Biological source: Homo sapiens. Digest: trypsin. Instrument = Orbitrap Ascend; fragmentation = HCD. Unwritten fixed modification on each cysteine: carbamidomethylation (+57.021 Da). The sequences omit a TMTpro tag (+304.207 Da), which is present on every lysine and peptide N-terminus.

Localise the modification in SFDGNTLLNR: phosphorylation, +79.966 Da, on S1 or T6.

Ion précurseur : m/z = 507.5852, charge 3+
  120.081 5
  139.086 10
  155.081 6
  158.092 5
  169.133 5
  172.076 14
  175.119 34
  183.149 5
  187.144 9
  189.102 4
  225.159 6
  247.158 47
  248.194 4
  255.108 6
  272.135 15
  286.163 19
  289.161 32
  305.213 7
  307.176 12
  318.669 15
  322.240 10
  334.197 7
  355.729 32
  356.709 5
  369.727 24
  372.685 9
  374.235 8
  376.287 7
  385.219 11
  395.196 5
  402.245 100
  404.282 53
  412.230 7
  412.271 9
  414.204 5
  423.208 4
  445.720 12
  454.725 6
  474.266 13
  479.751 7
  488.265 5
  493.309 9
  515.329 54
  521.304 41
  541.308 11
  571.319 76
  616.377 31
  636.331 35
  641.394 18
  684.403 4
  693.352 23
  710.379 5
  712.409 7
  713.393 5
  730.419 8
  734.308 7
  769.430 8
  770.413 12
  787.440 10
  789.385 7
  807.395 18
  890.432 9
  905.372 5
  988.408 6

The modification is located at S1, i.e. S(ph)FDGNTLLNR. A fit to y5+ at 616.377, y6+ at 730.419 and y7+ at 787.440 is obtained with S1 and not with T6.

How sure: very strong
Labelled peaks: 402.25 (y3+) | 515.33 (y4+) | 521.30 (b2-H3PO4+) | 636.33 (b3-H3PO4+) | 175.12 (y1+) | 289.16 (y2+) | 616.38 (y5+) | 693.35 (b4-H3PO4+) | 807.40 (b5-H3PO4+) | 272.14 (y2-NH3+) | 770.41 (y7-NH3+) | 385.22 (y3-NH3+) | 787.44 (y7+) | 730.42 (y6+) | 769.43 (y7-H2O+) | 712.41 (y6-H2O+) | 734.31 (b3+) | 305.21 (intact tag) | 988.41 (b6-H2O+) | 158.09 (y1-NH3+) | 905.37 (b5+) | 120.08 (F immonium) | 356.71 (y6-H2O++) | 713.39 (y6-NH3+)